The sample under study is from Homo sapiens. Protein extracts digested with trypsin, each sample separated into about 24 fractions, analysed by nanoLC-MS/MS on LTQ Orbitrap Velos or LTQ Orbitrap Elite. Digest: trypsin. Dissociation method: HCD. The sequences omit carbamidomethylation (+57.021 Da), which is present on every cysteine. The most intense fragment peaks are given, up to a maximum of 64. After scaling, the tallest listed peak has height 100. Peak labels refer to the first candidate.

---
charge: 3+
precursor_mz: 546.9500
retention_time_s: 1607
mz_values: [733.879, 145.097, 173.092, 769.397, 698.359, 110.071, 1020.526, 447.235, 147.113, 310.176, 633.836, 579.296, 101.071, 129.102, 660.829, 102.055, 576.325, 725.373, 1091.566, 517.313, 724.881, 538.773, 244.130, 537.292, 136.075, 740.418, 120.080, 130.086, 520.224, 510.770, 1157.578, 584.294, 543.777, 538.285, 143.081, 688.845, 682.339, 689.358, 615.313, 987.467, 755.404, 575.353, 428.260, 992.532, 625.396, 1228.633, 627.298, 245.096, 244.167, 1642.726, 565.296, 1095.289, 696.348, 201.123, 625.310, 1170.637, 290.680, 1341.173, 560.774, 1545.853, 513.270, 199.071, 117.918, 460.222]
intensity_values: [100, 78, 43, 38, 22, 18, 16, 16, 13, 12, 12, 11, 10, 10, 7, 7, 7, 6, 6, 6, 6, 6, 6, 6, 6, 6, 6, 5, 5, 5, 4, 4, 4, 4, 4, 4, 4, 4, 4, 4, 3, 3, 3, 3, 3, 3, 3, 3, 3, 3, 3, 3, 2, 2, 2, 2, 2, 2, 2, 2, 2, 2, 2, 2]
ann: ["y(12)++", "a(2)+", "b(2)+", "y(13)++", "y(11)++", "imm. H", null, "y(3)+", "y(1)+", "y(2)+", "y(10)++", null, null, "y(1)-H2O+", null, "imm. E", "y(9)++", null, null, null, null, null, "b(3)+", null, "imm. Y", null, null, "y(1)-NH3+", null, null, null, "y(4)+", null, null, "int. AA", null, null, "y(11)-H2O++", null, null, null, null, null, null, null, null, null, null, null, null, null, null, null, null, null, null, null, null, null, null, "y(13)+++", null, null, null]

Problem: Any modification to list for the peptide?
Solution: No modification to report.

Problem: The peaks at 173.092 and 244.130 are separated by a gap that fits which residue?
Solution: The gap is 71.038, which matches alanine (A), residue mass 71.037.

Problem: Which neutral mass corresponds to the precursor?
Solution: Evaluating 3 × (m/z − 1.00728) gives 1637.828 Da.

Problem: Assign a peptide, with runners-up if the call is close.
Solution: TAAEDAIRNLHHYK, 0.99